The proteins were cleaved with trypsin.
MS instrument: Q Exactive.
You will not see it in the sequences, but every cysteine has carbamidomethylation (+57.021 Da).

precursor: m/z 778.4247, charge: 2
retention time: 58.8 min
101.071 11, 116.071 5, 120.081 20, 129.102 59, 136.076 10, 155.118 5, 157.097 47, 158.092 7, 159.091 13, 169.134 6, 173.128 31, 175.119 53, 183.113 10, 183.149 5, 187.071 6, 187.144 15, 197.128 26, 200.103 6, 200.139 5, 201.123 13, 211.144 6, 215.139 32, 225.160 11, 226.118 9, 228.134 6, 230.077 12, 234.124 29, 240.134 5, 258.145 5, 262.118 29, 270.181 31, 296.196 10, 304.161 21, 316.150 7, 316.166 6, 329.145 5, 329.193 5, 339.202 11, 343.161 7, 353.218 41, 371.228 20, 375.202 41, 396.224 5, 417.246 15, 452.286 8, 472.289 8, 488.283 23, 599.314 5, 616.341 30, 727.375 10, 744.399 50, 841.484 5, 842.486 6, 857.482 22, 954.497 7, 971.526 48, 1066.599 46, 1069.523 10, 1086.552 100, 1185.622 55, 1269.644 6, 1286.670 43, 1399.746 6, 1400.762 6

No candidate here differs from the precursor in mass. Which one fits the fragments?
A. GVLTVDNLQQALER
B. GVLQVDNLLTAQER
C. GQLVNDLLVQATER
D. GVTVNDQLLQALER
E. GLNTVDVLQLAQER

A, peptide GVLTVDNLQQALER.

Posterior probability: 0.99
Explained peaks:
ion	m/z
y1+	175.119
y2+	304.161
y3+	417.246
y4+	488.283
y5+	616.341
y6+	744.399
y7+	857.482
y8+	971.526
y9+	1086.552
y10+	1185.622
y11+	1286.670
y12+	1399.746
b2+	157.097
b3+	270.181
b4+	371.228
y1-NH3+	158.092
y5-NH3+	599.314
y6-NH3+	727.375
y8-NH3+	954.497
y9-NH3+	1069.523
y11-NH3+	1269.644
b4-H2O+	353.218
b5-H2O+	452.286
a2+	129.102
internal TV-CO	173.128
internal TV-H2O	183.113
internal LT-CO	187.144
internal LT-H2O	197.128
internal QA	200.103
internal NL-CO	200.139
internal TV	201.123
internal LT	215.139
internal NL	228.134
internal DN	230.077
internal TVD	316.150
internal VDN	329.145
internal DNL	343.161
imm(Q)	101.071